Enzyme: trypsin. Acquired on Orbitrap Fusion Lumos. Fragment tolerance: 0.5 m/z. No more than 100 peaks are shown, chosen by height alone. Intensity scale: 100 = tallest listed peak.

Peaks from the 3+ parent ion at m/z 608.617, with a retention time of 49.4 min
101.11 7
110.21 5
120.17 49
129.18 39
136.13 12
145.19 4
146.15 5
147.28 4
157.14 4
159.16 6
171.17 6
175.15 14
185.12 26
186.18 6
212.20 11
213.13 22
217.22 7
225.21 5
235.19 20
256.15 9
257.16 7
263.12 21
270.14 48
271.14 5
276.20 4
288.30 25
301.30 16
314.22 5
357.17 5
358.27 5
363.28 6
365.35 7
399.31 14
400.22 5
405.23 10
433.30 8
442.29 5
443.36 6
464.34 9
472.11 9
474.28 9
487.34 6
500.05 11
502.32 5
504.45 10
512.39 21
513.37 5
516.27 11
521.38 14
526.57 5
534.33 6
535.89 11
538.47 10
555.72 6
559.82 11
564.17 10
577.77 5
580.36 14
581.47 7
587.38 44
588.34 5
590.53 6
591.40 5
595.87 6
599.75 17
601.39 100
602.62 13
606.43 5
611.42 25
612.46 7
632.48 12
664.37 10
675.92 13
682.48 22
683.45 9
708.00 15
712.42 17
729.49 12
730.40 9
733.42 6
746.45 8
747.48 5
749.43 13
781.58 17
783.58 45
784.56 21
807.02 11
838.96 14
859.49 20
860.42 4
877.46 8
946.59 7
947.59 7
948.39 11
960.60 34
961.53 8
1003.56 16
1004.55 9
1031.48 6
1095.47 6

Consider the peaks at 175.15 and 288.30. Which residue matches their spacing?
Gap 113.15: leucine or isoleucine (L/I), residue mass 113.08.

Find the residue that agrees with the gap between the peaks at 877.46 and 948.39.
The gap comes to 70.93. The residue that fits is alanine (A), residue mass 71.04.

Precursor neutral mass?
1822.829 Da, calculated as (m/z − 1.00728) × 3.

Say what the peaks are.
m/z 110.21: H immonium
m/z 120.17: F immonium
m/z 157.14: y1-H2O
m/z 175.15: y1
m/z 235.19: a2
m/z 263.12: b2
m/z 270.14: y2-H2O
m/z 288.30: y2
m/z 301.30: y5^2
m/z 399.31: y3-H2O
m/z 474.28: y8^2
m/z 487.34: y4-NH3
m/z 504.45: y4
m/z 559.82: y14^3
m/z 595.87: y10^2
m/z 601.39: y5
m/z 664.37: y11^2
m/z 708.00: y12^2
m/z 712.42: y6-NH3
m/z 729.49: y6
m/z 781.58: y13^2
m/z 838.96: y14^2
m/z 877.46: b7
m/z 947.59: y8
m/z 948.39: b8
m/z 1095.47: b9

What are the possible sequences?
FDFSHNEAM[Oxidation]KPSEIR
Conf.: 99%
Also possible: none in contention

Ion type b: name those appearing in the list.
b2, b7, b8 and b9.

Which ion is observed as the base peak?
At m/z 601.39: y5, corresponding to the last 5 residues (PSEIR), charge 1+.

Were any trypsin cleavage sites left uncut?
It has none.